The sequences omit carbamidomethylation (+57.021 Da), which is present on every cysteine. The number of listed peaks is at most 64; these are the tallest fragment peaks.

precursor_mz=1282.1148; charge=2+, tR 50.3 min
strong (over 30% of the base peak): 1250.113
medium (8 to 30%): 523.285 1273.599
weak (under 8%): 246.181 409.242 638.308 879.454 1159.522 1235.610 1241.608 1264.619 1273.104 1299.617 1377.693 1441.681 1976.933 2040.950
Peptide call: GM[Oxidation]WGPRPTATVEAANEQLDNYVK (good, 90%)
PTMs: oxidation on M2; Error: -0.9 ppm; Explained intensity: 97%; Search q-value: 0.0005; Observed mass: 2562.215 Da
Assigned peaks:
1250.113,parent-CH4SO(2+)
523.285,y4
1273.599,parent-NH3(2+)
1264.619,y11
409.242,y3
1299.617,b12
2040.950,b19
1976.933,b19-CH4SO
1159.522,b21(2+)
638.308,y5
1441.681,b14
1235.610,b12-CH4SO
879.454,y7
246.181,y2
1377.693,b14-CH4SO
1273.104,parent-H2O(2+)

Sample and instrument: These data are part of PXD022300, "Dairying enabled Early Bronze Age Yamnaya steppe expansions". Sample details: organism: Homo sapiens; material: dental calculus (ancient). Enzymatic digestion was performed using trypsin. Instrument of acquisition: Q Exactive HF.